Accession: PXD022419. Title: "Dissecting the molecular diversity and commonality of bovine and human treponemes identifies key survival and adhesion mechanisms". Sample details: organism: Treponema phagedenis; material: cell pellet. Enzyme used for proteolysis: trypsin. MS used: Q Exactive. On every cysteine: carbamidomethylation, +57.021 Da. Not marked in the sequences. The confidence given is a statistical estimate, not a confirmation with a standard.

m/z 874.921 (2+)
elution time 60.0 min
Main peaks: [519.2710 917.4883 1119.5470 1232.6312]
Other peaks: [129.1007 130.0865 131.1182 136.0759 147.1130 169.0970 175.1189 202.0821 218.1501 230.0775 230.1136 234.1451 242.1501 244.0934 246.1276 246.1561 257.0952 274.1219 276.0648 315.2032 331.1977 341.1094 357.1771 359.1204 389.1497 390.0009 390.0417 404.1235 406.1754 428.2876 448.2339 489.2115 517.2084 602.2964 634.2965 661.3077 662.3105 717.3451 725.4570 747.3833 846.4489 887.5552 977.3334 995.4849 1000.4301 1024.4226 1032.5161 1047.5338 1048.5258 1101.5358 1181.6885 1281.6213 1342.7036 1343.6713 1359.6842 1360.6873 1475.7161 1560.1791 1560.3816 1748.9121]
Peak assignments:
m/z 175.1189: y(1) +R
m/z 448.2339: y(3) +CL
m/z 519.2710: y(4) +A
m/z 634.2965: y(5) +D
m/z 747.3833: y(6) +L
m/z 846.4489: y(7) +V
m/z 917.4883: y(8) +A
m/z 1032.5161: y(9) +D
m/z 1119.5470: y(10) +S
m/z 1232.6312: y(11) +I
m/z 1360.6873: y(12) +Q
m/z 1475.7161: y(13) +D
m/z 274.1219: b(2) +LC
m/z 389.1497: b(3) +D
m/z 517.2084: b(4) +Q
m/z 1101.5358: y(10)-H2O
m/z 1343.6713: y(12)-NH3
m/z 246.1276: a(2)
m/z 489.2115: a(4)
m/z 242.1501: int. QI
m/z 244.0934: int. DQ
m/z 276.0648: int. CD
m/z 357.1771: int. DQI
m/z 404.1235: int. CDQ
Peptide matches: {"LCDQISDAVLDACLR": 0.99}
Mods: only the fixed ones; Elemental formula: C71H121N21O26S2; Share of listed intensity explained: 70%; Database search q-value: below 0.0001; Measured neutral mass: 1747.827 Da; Order not shown by the fragments: L1-C2, C13-L14